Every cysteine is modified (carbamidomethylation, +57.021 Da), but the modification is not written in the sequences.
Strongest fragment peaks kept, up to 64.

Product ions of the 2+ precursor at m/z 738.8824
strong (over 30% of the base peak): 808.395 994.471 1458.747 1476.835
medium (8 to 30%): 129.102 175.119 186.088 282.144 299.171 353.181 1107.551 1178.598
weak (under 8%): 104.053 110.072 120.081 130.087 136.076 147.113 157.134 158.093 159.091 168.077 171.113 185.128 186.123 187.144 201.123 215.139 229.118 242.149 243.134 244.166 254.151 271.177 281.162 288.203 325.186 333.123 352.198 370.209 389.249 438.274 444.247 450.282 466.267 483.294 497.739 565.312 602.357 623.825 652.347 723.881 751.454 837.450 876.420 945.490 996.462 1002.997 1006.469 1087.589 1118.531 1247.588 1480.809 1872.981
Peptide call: QGIALWGGEDFKR
How sure: 99%
PTMs: none | Elemental formula: C67H101N19O19 | Monoisotopic mass: 1475.7521 Da | Bonds covered: 8 of 12 | Protein: RRM domain-containing protein (NEMVEDRAFT_v1g113484, A7SCN6) | Protein positions: 189-201 | Organism: Nematostella vectensis | Stretches of unproven order: Q1-G2, G7-E9, F11-K12
Fragment annotation: y(8) at 994.471; y(7) at 808.395; y(10) at 1178.598; b(4)-NH3 at 353.181; y(1) at 175.119; b(3) at 299.171; y(9) at 1107.551; b(2) at 186.088; b(3)-NH3 at 282.144; b(4) at 370.209; y(3) at 450.282; IA internal at 185.128; F immonium at 120.081; b(5)-NH3 at 466.267; GIA internal at 242.149; b(4)-H2O at 352.198; W immonium at 159.091; y(8)++ at 497.739; b(6)-NH3 at 652.347; IA-CO internal at 157.134; b(2)-H2O at 168.077; a(2) at 158.093; y(4) at 565.312; b(3)-H2O at 281.162; GI internal at 171.113; a(3) at 271.177; b(5) at 483.294

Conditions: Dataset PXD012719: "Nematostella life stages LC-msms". The sample was obtained from Nematostella vectensis. Digestion of the proteins employed trypsin. MS instrument: Q Exactive. Fragment m/z values are singly charged equivalents where a charge could be assigned, and as recorded otherwise.